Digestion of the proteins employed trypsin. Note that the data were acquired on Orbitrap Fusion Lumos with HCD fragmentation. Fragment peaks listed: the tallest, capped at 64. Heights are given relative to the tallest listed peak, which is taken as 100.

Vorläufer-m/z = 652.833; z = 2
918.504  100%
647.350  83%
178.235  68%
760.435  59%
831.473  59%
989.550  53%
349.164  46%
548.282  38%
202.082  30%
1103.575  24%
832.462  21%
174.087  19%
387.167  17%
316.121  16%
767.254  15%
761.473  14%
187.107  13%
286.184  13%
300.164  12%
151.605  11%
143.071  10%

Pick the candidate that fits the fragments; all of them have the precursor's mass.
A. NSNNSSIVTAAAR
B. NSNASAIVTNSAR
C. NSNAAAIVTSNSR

B, NSNASAIVTNSAR. b and y ions matched to peaks: 4 for A, 10 for B and 6 for C.

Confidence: firm, 99%
Marked peaks:
ion	m/z
a2	174.087
b2	202.082
b3	316.121
b4	387.167
y5	548.282
y6	647.350
y7	760.435
y8	831.473
y9	918.504
y10	989.550
y11	1103.575